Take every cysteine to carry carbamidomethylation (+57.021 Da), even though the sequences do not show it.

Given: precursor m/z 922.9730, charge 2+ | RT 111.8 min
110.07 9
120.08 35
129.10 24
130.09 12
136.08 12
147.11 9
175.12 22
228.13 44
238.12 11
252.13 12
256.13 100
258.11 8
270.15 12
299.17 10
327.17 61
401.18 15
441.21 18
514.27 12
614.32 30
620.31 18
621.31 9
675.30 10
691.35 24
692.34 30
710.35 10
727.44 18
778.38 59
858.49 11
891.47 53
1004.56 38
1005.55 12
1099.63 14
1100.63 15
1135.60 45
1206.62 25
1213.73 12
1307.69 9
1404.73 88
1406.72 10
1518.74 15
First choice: (fo)-NIANPTAMLLSASNMLR
Confidence in the match: very likely
Competing matches: none close
Modifications: formylation on the N-terminus; Elemental formula: C77H133N23O25S2; Matched intensity: 67%; Bond coverage: 10 of 16; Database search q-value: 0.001; Protein match: Isocitrate dehydrogenase [NAD] subunit beta, mitochondrial (IDH3B, O43837); Taxon: Homo sapiens; Observed mass: 1843.931 Da; Residues whose order the peaks leave open: N1-I2, T6-A7, M8-L9, S13-L16
Ion assignments: 256.13 b2, 1404.73 y13, 327.17 b3, 778.38 y7, 891.47 y8, 1135.60 y10, 228.13 a2, 692.34 b7-H2O, 691.35 y6, 175.12 y1, 620.31 y5, 441.21 b4, 401.18 PTAM internal, 252.13 PTA-H2O internal, 514.27 PTAML internal, 270.15 PTA internal, 238.12 b2-H2O, 299.17 a3, 710.35 b7, 1307.69 y12

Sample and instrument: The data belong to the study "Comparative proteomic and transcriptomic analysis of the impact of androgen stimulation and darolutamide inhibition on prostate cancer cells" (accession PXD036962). Organism: Homo sapiens. Experimental condition: strain: VCaP; material: prostate cancer cell line. Proteins were proteolysed with trypsin. For these measurements the instrument was Q Exactive Plus and fragmentation was done by HCD.